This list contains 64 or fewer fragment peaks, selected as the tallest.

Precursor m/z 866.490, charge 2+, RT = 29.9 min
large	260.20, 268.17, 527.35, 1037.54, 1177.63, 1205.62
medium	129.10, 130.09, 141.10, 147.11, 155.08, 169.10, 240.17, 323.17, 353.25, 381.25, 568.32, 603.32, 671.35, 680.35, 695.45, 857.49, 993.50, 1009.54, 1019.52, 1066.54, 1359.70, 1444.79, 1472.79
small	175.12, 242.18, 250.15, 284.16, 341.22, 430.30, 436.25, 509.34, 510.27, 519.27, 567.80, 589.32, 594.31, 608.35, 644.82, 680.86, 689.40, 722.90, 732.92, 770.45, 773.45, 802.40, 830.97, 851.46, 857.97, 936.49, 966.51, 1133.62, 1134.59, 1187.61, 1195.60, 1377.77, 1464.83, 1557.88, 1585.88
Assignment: APVSPRSPSGTPAPGLLK [0.99]
Molecular formula: C77H130N22O23 | Theoretical neutral mass: 1730.9679 Da | Share of listed intensity explained: 86%
Labelled peaks: y1-H2O at 129.10, y1-NH3 at 130.09, a2 at 141.10, y1 at 147.11, int PG at 155.08, b2 at 169.10, a3 at 240.17, y2-H2O at 242.18, b3-H2O at 250.15, y2 at 260.20, b3 at 268.17, int PVS at 284.16, int PAPG at 323.17, int PGLL at 381.25, y4 at 430.30, int PAPGL at 436.25, b11-H2O++ at 510.27, b11++ at 519.27, y5 at 527.35, b12++ at 567.80, b13-H2O++ at 594.31, b13++ at 603.32, b6 at 608.35, b15-H2O++ at 671.35, b15++ at 680.35, y14++ at 689.40, y7 at 695.45, y15++ at 732.92, y17++ at 830.97, prec-H2O++ at 857.49, prec-NH3++ at 857.97, b10 at 936.49, a11 at 1009.54, b11-H2O at 1019.52, b11 at 1037.54, b12 at 1134.59, a13 at 1177.63, b13-H2O at 1187.61, b13 at 1205.62, b15 at 1359.70, y14 at 1377.77, a16 at 1444.79, y15 at 1464.83, b16 at 1472.79, a17 at 1557.88, b17 at 1585.88

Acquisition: Recorded for this sample: run type: standard. The technique used to fragment the peptides was HCD. Origin: chemical peptide synthesis.